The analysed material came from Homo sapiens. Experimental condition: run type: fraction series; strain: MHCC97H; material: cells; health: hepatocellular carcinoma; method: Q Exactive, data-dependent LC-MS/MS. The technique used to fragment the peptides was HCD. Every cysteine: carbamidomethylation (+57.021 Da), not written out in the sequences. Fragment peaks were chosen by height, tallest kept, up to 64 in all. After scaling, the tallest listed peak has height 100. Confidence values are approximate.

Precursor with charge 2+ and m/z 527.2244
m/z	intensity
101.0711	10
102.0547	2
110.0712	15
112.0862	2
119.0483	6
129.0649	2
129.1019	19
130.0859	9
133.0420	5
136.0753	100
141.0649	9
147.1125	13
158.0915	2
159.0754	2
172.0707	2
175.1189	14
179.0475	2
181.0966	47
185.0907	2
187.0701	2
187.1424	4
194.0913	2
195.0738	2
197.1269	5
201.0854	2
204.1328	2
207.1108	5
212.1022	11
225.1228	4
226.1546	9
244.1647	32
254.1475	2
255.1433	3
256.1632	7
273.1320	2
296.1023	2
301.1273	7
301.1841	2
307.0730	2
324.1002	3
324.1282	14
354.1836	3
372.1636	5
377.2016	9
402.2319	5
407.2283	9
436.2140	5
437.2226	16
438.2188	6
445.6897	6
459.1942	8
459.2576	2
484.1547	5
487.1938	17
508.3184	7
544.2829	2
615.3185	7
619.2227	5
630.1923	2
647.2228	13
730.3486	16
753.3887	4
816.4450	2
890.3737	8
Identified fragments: 147.1125 [y1]; 244.1647 [y2]; 407.2283 [y3]; 544.2829 [y4]; 615.3185 [y5]; 730.3486 [y6]; 890.3737 [y7]; 445.6897 [y7(2+)]; 324.1002 [b2]; 647.2228 [b5]; 129.1019 [y1-18]; 130.0859 [y1-17]; 226.1546 [y2-18]; 630.1923 [b5-17]; 296.1023 [a2]; 619.2227 [a5]; 159.0754 [N[+0.9840]A-28 internal]; 187.0701 [N[+0.9840]A internal]; 273.1320 [HY-28 internal]; 301.1273 [HY internal]; 324.1282 [N[+0.9840]AH internal]; 372.1636 [AHY internal]; 487.1938 [N[+0.9840]AHY internal]; 110.0712 [imm. H]; 133.0420 [imm. C(cam)]; 136.0753 [imm. Y]
Ranked matches:
- YCN[+0.9840]AHYPK, probability 0.99
PTMs: deamidation on N3 | Formula: C47H64N12O14S | Calculated mass: 1052.4386 Da | Bond coverage: 7 of 7 | Precursor neutral mass: 1052.434 Da | Residues whose order the peaks leave open: none